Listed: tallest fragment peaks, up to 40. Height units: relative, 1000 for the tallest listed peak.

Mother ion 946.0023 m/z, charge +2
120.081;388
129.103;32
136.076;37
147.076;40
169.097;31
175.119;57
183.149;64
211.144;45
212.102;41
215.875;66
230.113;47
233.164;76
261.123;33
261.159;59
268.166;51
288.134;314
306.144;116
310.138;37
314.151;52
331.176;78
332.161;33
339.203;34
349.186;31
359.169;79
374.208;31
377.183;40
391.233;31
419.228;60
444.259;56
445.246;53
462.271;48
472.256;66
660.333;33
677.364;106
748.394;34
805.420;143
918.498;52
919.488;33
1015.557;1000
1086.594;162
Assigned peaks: y1 at 175.119, y9 at 1086.594, b8 at 748.394, b9 at 805.420, b10 at 918.498, b2-NH3 at 169.097, TVAF internal at 419.228, imm(F) at 120.081
Peptide: KGTVAFGSGLHGWAFTVR
Posterior probability: 30%
Neutral mass: 1889.990 Da

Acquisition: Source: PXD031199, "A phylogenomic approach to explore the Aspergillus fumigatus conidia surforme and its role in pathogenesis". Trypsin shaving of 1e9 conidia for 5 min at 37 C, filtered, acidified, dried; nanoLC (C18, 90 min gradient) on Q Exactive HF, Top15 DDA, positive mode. Recorded for this sample: material: conidial surface peptides (trypsin shaving); medium: potato dextrose agar. Protease used: trypsin. Which instrument? Q Exactive HF.